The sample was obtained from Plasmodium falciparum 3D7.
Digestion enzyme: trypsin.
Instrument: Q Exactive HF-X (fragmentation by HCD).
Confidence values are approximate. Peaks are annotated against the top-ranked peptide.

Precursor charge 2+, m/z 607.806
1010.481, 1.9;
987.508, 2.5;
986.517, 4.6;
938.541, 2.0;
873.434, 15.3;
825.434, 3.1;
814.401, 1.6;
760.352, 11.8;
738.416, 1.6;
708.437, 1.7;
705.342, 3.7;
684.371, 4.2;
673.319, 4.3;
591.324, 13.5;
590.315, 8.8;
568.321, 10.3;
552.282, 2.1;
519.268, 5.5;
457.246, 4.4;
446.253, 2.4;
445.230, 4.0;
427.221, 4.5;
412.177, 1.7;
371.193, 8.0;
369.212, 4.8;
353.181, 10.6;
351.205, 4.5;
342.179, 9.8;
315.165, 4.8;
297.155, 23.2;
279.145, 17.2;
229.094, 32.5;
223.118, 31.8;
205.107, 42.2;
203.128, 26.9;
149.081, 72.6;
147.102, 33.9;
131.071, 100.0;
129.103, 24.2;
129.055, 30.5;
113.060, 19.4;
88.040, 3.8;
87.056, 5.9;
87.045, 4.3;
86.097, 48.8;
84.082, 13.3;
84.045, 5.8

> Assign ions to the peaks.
[(84.045, "immonium E-H2O"), (84.082, "immonium K-NH3"), (86.097, "immonium L/I"), (87.056, "a1"), (129.103, "y1-H2O"), (229.094, "b2"), (342.179, "b3"), (457.246, "y3"), (673.319, "y5"), (760.352, "y6"), (873.434, "y7"), (986.517, "y8")]

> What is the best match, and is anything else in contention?
#1 NNILSSEYFK (confidence 0.99)

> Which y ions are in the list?
y3, y5, y6, y7 and y8.

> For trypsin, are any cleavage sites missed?
There are none.

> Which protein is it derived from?
Pre-mRNA-splicing factor 38B, putative (PF3D7_1407300, Q8IM21), residues 189 to 198.